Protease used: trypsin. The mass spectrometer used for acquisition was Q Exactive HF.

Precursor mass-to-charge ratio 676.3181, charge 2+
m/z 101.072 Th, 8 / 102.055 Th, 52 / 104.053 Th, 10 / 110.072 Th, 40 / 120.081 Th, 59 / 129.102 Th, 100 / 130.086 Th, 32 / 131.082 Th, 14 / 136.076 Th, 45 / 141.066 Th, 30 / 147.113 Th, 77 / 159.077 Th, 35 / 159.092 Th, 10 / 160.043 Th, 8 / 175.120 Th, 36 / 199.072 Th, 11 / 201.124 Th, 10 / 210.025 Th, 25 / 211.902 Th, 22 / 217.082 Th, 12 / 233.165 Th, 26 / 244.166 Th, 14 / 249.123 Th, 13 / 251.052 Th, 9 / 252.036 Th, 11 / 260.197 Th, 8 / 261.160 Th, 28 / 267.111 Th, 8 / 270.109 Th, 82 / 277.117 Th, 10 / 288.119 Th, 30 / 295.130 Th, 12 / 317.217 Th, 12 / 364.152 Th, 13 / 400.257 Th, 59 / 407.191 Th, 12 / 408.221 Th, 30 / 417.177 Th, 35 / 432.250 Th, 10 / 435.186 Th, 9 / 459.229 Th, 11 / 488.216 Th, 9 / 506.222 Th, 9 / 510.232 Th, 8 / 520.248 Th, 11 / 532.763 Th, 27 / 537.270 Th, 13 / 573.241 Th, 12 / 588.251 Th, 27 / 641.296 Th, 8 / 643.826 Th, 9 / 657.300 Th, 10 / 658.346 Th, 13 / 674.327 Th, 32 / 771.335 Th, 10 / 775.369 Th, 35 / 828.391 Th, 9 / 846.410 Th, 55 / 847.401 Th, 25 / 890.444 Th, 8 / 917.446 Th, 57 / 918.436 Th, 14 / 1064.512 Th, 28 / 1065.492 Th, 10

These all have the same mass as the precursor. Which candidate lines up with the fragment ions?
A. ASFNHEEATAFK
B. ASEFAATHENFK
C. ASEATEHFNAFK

ASEFAATHENFK, choice B.

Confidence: confident
Peaks accounted for: y1-H2O+ 129.102, b3-H2O+ 270.109, y1+ 147.113, immonium F 120.081, y8+ 917.446, y7+ 846.410, immonium E 102.055, immonium H 110.072, y6+ 775.369, b4-H2O+ 417.177, b2+ 159.077, y5+ 674.327, y1-NH3+ 130.086, b2-H2O+ 141.066, y3+ 408.221, b3+ 288.119, y9+ 1064.512, y9++ 532.763, a2+ 131.082, int SEF 364.152, y4+ 537.270, int EF-CO 249.123, int SE 217.082, a4+ 407.191, int SE-H2O 199.072, y4-NH3+ 520.248, y8++ 459.229, y5-NH3+ 657.300, int EF 277.117, b5+ 506.222, y7-H2O+ 828.391, b4+ 435.186, b5-H2O+ 488.216, int HE 267.111